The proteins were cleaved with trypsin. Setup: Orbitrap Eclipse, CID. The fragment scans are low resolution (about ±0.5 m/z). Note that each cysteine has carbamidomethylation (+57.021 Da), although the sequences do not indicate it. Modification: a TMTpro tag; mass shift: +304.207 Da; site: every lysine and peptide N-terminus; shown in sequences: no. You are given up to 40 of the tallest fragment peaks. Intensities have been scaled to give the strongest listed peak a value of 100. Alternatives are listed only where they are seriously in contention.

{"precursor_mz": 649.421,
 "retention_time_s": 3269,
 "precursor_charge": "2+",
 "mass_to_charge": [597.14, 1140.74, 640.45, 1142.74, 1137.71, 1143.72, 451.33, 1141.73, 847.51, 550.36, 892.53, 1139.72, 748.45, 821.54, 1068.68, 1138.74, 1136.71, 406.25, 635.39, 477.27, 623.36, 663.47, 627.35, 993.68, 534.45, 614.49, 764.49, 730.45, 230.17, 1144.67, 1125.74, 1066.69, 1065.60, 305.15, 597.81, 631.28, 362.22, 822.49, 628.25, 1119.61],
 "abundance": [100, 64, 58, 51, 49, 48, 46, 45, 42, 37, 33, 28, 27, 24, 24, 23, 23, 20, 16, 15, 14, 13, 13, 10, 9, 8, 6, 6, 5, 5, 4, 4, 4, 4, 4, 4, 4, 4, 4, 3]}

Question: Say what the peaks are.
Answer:
| m/z | ion |
|---|---|
| 451.33 | y(1) +K |
| 550.36 | y(2) +V |
| 663.47 | y(3) +I |
| 764.49 | y(4) +T |
| 821.54 | y(5) +G |
| 892.53 | y(6) +A |
| 406.25 | b(1) +T |
| 477.27 | b(2) +A |
| 534.45 | b(3) +G |
| 635.39 | b(4) +T |
| 748.45 | b(5) +I |
| 847.51 | b(6) +V |
| 730.45 | b(5)-18 |
| 640.45 | prec-18(2+) |
| 822.49 | y(5)+i |

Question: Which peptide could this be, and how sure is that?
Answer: TAGTIVK
Certainty: firm

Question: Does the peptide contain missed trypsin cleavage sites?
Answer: No missed cleavages.